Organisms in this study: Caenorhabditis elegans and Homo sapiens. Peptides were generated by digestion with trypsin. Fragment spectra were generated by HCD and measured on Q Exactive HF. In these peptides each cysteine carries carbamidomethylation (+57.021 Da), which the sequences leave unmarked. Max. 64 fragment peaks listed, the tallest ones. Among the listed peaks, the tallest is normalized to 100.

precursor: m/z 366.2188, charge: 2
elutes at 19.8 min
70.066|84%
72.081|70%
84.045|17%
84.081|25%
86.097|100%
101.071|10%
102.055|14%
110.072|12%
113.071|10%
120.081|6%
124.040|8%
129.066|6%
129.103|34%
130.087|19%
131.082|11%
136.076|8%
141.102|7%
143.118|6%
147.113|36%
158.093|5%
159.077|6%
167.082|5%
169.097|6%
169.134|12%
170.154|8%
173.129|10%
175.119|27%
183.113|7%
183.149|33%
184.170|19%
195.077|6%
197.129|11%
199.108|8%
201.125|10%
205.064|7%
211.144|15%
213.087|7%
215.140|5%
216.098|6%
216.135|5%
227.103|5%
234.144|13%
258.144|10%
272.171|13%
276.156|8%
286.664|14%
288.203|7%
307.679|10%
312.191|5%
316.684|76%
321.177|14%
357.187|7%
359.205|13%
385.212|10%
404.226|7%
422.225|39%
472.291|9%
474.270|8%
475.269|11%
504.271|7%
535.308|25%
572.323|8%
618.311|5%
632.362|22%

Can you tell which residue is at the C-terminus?
K, that is, lysine.

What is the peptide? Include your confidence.
VPLTSSK, probability 99%

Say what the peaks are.
y1 147.11; y2 234.14; y3 321.18; y4 422.23; y5 535.31; y6 632.36; y6^2 316.68; b2 197.13; y1-H2O 129.10; y1-NH3 130.09; y2-H2O 216.14; y6-H2O^2 307.68; a2 169.13; internal-PL-CO 183.15; internal-PL 211.14; internal-LT 215.14; internal-PLT 312.19; imm. P 70.07; imm. V 72.08; imm. K-NH3 84.08; imm. L/I 86.10

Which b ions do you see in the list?
b2.

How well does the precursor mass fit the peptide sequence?
We calculate m/z 366.2185, so the error is +0.7 ppm.